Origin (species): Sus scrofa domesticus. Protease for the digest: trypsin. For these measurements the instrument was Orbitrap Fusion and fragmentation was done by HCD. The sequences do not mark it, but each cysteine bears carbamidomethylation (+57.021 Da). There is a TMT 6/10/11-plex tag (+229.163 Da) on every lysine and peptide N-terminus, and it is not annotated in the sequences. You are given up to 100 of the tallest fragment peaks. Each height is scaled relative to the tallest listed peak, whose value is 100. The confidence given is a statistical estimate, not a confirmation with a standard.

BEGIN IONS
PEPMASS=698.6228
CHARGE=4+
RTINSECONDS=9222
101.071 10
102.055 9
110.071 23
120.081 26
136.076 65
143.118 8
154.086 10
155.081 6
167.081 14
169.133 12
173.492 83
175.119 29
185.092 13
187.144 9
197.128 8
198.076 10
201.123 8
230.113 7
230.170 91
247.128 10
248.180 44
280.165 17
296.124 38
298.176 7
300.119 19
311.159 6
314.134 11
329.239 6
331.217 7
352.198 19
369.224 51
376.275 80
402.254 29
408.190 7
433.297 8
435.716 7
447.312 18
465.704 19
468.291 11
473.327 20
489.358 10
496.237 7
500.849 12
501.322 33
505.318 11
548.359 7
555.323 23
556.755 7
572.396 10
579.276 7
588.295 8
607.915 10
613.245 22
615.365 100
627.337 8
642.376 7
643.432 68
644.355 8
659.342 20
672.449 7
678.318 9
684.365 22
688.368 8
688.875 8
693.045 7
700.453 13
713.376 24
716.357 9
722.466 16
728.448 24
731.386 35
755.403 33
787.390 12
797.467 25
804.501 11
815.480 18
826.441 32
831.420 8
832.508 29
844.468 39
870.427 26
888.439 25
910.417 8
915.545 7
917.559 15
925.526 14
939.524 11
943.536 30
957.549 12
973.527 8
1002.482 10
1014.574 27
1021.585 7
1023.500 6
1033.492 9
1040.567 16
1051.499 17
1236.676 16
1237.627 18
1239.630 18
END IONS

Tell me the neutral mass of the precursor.
A neutral mass of 2790.462 Da follows from (m/z − 1.00728) × 4.

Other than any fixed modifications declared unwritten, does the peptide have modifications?
No, nothing to report.

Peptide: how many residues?
25 residues in total.

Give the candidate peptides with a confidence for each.
TAVNISQPSEPSDPVTIAAESVPPR
How sure: 0.99
Runners-up: nothing close

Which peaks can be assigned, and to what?
| m/z | ion |
|---|---|
| 175.12 | y1+ |
| 369.22 | y3+ |
| 468.29 | y4+ |
| 555.32 | y5+ |
| 684.37 | y6+ |
| 755.40 | y7+ |
| 826.44 | y8+ |
| 939.52 | y9+ |
| 1040.57 | y10+ |
| 331.22 | b1+ |
| 402.25 | b2+ |
| 501.32 | b3+ |
| 615.37 | b4+ |
| 728.45 | b5+ |
| 815.48 | b6+ |
| 943.54 | b7+ |
| 352.20 | y3-NH3+ |
| 1023.50 | y20-H2O++ |
| 797.47 | b6-H2O+ |
| 925.53 | b7-H2O+ |
| 1239.63 | b10-NH3+ |
| 473.33 | a3+ |
| 700.45 | a5+ |
| 915.55 | a7+ |
| 280.17 | internal-PVT-H2O |
| 296.12 | internal-PSE-H2O |
| 298.18 | internal-PVT |
| 300.12 | internal-PSD |
| 314.13 | internal-PSE |
| 496.24 | internal-PSDPV |
| 613.25 | internal-PSEPSD |
| 101.07 | Q immonium |
| 102.06 | E immonium |
| 230.17 | whole tag |

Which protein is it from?
Titin (A0A480SN35), residues 14045 to 14069 (other genes whose proteins hold it: 19).